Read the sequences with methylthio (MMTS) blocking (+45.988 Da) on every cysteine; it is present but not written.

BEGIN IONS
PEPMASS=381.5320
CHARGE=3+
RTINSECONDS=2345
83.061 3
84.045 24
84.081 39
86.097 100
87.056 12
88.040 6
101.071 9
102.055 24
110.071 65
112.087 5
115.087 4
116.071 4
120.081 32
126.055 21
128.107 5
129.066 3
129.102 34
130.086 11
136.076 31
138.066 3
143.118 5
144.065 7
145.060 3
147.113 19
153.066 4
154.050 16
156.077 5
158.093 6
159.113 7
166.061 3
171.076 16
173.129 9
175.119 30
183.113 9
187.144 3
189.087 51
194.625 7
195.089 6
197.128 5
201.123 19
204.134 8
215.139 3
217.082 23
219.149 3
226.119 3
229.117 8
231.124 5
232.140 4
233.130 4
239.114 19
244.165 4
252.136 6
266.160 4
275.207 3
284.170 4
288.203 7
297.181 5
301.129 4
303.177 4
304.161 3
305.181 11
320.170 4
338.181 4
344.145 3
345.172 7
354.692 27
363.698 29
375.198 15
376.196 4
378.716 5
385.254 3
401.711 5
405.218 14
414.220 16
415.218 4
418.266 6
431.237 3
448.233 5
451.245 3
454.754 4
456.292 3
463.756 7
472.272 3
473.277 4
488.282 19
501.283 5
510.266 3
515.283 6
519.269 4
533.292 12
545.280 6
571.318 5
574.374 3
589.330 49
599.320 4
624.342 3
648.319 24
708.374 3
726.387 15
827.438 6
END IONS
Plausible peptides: {"SEVTHTLAER": "99%"}
Modified residues: none
Elemental formula: C47H79N15O18
Error: +1.2 ppm
Matched intensity: 55%
Backbone bonds with an ion: 8 of 9
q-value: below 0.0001
Protein: Serine/threonine-protein kinase YPK1 (YPK1, P12688)
Location: 387-396
Precursor neutral mass: 1141.574 Da
Residues whose order the peaks leave open: S1-E2
Assignments:
| m/z | ion |
|---|---|
| 84.045 | immonium E-H2O |
| 86.097 | immonium L/I |
| 102.055 | immonium E |
| 110.071 | immonium H |
| 112.087 | immonium R-NH3 |
| 158.093 | y1-NH3 |
| 173.129 | VT-CO internal |
| 175.119 | y1 |
| 183.113 | VT-H2O internal |
| 187.144 | TL-CO internal |
| 189.087 | a2 |
| 197.128 | TL-H2O internal |
| 201.123 | VT internal |
| 215.139 | TL internal |
| 217.082 | b2 |
| 229.117 | EV internal |
| 239.114 | TH internal |
| 304.161 | y2 |
| 320.170 | VTH-H2O internal |
| 338.181 | VTH internal |
| 354.692 | y6-H2O^2 |
| 363.698 | y6^2 |
| 375.198 | y3 |
| 405.218 | y7-H2O^2 |
| 414.220 | y7^2 |
| 415.218 | TLAE internal |
| 454.754 | y8-H2O^2 |
| 463.756 | y8^2 |
| 488.282 | y4 |
| 519.269 | y9-H2O^2 |
| 571.318 | y5-H2O |
| 589.330 | y5 |
| 708.374 | y6-H2O |
| 726.387 | y6 |
| 827.438 | y7 |

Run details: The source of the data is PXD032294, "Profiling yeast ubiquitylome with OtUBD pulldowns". The analysed material came from Saccharomyces cerevisiae. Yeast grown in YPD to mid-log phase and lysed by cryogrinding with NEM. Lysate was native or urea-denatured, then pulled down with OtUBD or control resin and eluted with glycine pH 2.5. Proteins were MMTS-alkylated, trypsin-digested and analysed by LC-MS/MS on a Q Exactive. Recorded for this sample: material: whole cell lysate, affinity pulldown eluate; medium: YPD; time: mid-exponential phase. The peptides result from digestion with trypsin. Instrument | Q Exactive.